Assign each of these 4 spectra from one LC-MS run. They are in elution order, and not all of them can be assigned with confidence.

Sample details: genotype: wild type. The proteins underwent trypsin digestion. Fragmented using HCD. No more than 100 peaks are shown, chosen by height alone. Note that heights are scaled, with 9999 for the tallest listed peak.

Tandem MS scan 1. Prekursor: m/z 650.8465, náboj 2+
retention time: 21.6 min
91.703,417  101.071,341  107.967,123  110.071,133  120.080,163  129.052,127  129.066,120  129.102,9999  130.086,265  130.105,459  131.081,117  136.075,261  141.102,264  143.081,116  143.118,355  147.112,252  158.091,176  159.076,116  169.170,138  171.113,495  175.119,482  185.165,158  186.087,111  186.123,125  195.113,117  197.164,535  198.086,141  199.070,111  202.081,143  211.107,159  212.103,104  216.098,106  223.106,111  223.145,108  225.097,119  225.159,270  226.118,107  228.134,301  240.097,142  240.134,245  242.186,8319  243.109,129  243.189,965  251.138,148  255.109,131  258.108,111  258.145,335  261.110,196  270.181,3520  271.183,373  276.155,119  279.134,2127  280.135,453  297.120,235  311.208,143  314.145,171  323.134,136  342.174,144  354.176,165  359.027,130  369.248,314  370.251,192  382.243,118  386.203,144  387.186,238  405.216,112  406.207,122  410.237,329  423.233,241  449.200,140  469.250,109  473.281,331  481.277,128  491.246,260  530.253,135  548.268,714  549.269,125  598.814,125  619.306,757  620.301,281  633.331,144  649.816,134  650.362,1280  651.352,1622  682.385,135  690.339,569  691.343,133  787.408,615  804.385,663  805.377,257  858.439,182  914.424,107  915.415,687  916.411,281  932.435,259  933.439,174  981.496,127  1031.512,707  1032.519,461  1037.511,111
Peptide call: (+57.02)-VLVQNAAGSQEK
ID confidence: 70%
Fragment annotation:
| m/z | ion |
|---|---|
| 129.102 | a1 |
| 242.186 | a2 |
| 270.181 | b2 |
| 243.189 | a2 M+1 |
| 619.306 | y6 |
| 548.268 | y5 |
| 1031.512 | y10 |
| 915.415 | y9-NH3 |
| 804.385 | y8 |
| 690.339 | y7 |
| 1032.519 | y10 M+1 |
| 130.105 | a1 M+1 |
| 271.183 | b2 M+1 |
| 101.071 | Imm-Q |
| 258.145 | y2-H2O |
| 369.248 | b3 |
| 228.134 | int VQ |
| 916.411 | y9-NH3 M+1 |
| 130.086 | y1-NH3 |
| 491.246 | y4 |
| 932.435 | y9 |
| 147.112 | y1 |
| 387.186 | y3-NH3 |
| 158.091 | int NA-CO |
| 933.439 | y9 M+1 |
| 314.145 | int QNA |
| 342.174 | int VQN |
| 386.203 | y3-H2O |
| 240.097 | int QE-H2O |
| 198.086 | int SQ-H2O |
| 682.385 | b6 |
| 530.253 | y5-H2O |
| 691.343 | y7 M+1 |
| 243.109 | int QN |
| 549.269 | y5 M+1 |
| 129.066 | int AG |
| 276.155 | y2 |
| 143.081 | int AA |
| 186.087 | int NA |
| 258.108 | int QE |
| 914.424 | y9-H2O |
| 216.098 | int SQ |

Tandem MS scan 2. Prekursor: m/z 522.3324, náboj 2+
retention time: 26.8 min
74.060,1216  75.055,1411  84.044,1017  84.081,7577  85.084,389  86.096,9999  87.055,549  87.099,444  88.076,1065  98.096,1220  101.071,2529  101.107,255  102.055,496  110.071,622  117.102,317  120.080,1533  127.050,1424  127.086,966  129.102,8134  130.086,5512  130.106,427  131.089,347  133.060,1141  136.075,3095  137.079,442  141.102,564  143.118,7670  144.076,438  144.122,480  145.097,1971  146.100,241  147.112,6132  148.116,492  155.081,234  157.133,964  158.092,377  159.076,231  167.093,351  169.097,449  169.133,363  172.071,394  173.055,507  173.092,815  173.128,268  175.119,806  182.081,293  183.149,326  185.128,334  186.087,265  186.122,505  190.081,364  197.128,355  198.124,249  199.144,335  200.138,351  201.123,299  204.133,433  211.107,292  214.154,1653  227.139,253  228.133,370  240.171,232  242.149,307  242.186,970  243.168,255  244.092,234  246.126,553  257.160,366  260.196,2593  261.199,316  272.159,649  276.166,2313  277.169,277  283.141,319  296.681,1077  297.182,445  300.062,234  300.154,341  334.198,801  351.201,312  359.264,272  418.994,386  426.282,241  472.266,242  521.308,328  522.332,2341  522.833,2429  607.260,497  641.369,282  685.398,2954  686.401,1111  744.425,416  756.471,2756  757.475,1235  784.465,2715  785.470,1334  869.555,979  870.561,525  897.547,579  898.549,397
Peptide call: unidentified

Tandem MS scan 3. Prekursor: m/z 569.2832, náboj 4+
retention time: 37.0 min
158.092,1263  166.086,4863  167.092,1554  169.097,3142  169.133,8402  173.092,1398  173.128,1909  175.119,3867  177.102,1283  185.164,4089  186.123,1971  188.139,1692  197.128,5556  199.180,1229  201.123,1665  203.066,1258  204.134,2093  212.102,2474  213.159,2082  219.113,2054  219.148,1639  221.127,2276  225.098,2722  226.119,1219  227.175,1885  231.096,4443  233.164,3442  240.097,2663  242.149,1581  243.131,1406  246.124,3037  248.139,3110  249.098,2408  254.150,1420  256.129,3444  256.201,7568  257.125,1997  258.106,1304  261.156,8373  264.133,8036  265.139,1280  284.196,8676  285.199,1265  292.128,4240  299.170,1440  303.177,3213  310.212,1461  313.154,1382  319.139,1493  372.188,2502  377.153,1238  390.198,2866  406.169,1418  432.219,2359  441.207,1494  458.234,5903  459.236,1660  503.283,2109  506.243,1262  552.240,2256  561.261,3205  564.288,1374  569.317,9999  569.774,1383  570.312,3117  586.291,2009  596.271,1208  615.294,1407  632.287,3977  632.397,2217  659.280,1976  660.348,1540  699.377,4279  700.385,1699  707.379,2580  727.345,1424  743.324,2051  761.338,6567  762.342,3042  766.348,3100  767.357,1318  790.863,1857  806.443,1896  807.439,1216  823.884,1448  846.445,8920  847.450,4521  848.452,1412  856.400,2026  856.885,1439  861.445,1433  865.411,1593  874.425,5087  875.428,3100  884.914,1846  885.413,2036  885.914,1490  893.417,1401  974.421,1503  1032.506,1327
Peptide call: (+57.02)-LQQHIQELESHLEAEEGAR
ID confidence: 70%
Fragment annotation:
| m/z | ion |
|---|---|
| 761.338 | y7 |
| 874.425 | y8 |
| 175.119 | y1 |
| 303.177 | y3 |
| 561.261 | y5 |
| 875.428 | y8 M+1 |
| 762.342 | y7 M+1 |
| 432.219 | y4 |
| 743.324 | y7-H2O |
| 790.863 | y14-NH3++ |
| 660.348 | b5-NH3 |
| 299.170 | b2 |
| 564.288 | b4 |
| 158.092 | y1-NH3 |
| 506.243 | y9++ |

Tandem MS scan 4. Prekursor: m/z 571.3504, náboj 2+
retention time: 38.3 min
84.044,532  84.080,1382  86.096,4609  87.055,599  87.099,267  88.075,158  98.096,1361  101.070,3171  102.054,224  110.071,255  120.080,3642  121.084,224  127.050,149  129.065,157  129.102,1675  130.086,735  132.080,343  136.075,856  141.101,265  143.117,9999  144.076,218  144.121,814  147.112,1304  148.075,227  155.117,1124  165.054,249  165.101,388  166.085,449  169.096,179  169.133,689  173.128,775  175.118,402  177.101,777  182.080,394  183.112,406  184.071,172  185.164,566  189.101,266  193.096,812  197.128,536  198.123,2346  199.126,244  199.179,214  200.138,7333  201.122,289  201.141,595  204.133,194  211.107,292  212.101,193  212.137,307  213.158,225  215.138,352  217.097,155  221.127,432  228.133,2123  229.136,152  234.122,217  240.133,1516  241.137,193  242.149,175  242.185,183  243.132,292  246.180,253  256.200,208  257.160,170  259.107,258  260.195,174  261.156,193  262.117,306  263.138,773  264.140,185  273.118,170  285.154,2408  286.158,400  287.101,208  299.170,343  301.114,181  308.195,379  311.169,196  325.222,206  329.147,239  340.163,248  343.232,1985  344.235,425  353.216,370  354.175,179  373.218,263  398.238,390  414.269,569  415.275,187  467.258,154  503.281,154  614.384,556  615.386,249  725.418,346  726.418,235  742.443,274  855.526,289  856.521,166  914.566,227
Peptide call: (+57.02)-AVASAAAALVLK
ID confidence: 25%
Fragment annotation:
| m/z | ion |
|---|---|
| 200.138 | a2 |
| 86.096 | Imm-L/I |
| 101.070 | a1 |
| 285.154 | int AAAA |
| 228.133 | b2 |
| 343.232 | y7++ |
| 129.102 | y1-H2O |
| 84.080 | Imm-K-NH3 |
| 147.112 | y1 |
| 130.086 | y1-NH3 |
| 201.141 | a2 M+1 |
| 286.158 | int AAAA M+1 |
| 299.170 | b3 |
| 87.099 | Imm-L/I M+1 |
| 914.566 | y10 |
| 242.185 | y2-H2O |
| 260.195 | y2 |
| 129.065 | b1 |
| 229.136 | b2 M+1 |